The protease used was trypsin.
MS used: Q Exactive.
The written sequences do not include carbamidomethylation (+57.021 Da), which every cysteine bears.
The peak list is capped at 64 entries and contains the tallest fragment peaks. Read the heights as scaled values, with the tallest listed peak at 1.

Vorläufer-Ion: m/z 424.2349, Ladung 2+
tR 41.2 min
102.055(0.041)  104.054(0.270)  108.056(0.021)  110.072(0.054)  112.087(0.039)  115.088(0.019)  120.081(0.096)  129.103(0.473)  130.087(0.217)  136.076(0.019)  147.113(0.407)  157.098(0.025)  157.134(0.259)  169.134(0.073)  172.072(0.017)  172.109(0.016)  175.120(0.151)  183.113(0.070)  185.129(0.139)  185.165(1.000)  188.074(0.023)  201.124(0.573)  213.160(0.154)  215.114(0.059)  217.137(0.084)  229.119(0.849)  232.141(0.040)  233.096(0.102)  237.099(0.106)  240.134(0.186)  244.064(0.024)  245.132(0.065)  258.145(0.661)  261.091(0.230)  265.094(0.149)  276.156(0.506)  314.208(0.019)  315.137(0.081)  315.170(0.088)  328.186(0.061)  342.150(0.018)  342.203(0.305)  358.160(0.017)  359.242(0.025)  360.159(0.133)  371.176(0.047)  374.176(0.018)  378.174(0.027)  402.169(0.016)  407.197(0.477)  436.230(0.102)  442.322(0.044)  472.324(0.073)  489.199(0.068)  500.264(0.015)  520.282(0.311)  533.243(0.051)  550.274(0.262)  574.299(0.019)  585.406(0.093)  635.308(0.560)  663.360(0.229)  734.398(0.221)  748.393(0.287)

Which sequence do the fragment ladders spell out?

Precursor (2+) at m/z 424.2349: neutral mass 846.455 Da.

Take water plus a proton (19.018) as the start and read the y series from the C-terminus:
y1 147.113: +128.095 = K
y2 276.156: +129.043 = E
y3 407.197: +131.041 = M
y4 520.282: +113.085 = L/I
y5 635.308: +115.026 = D
y6 748.393: +113.085 = L/I
Gap from the last y ion to MH+: 99.07 = V

b series, read from the N-terminus, beginning at a proton (1.007):
b2 213.160: +212.153 = a gap consistent with L/I + V
b3 328.186: +115.026 = D

Match: VLDLMEK, calculated mass 846.452 Da. The mass differences alone cannot distinguish L from I.

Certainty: 0.99
Interpreted peaks: y(1)+ 147.113; y(2)+ 276.156; y(3)+ 407.197; y(4)+ 520.282; y(5)+ 635.308; y(6)+ 748.393; b(2)+ 213.160; b(3)+ 328.186; y(1)-H2O+ 129.103; y(1)-NH3+ 130.087; y(2)-H2O+ 258.145; a(2)+ 185.165; internal LD-CO 201.124; internal LM-CO 217.137; internal LD 229.119; internal ME-CO 233.096; internal LM 245.132; internal ME 261.091; internal LDL 342.203; internal DLM 360.159; internal LME 374.176; internal DLME 489.199; imm(E) 102.055; imm(M) 104.054